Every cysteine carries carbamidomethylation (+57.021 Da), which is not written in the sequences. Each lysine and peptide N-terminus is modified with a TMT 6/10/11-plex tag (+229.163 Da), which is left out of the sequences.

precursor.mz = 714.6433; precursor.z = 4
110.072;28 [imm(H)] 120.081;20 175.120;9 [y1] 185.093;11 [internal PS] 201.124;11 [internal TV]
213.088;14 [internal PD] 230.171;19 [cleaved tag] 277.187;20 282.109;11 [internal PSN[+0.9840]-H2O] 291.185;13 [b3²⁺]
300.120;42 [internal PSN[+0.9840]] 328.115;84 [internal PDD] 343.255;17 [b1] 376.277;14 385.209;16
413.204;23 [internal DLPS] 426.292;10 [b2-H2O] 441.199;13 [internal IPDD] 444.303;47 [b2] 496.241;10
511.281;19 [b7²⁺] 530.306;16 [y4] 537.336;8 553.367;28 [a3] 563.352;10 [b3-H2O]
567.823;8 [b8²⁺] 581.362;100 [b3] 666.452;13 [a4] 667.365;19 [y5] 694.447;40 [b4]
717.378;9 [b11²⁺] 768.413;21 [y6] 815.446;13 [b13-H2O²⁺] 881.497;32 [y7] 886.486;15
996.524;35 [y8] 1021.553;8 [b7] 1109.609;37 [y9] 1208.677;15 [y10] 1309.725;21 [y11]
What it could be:
1. LTHIPDDLPSN[+0.9840]ITVLN[+0.9840]LTHNQLR	99%
Modified residues: deamidation on N11 and deamidation on N16
Chemical formula: C123[13C]4H208N33[15N]O40
Mass error: +1.7 ppm
Matched intensity: 88%
Taxon: Mus musculus

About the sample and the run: organism=Mus musculus. The sample: strain: C57BL/6J; material: pancreatic islets.